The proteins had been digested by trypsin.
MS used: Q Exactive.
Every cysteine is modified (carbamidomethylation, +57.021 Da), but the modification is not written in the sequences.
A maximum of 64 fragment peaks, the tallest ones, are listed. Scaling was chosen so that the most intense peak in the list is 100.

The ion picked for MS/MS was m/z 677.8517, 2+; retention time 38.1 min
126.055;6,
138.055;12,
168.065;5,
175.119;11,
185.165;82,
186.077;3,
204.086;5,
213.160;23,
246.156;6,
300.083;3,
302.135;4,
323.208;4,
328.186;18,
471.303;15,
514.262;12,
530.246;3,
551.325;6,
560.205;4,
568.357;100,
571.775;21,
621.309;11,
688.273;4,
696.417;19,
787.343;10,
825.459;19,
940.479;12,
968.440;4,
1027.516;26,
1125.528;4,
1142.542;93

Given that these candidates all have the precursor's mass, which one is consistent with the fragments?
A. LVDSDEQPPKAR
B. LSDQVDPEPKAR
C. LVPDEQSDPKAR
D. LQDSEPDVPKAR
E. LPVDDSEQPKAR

A: LVDSDEQPPKAR.

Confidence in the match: near certain
Peak assignments: y1+ at 175.12; a2+ at 185.17; b2+ at 213.16; y2+ at 246.16; internal VDS at 302.14; internal PPK at 323.21; b3+ at 328.19; y4+ at 471.30; y9++ at 514.26; b5+ at 530.25; y5-NH3+ at 551.33; y5+ at 568.36; y10++ at 571.78; y11++ at 621.31; y6+ at 696.42; b7+ at 787.34; y7+ at 825.46; y8+ at 940.48; y9+ at 1027.52; y10+ at 1142.54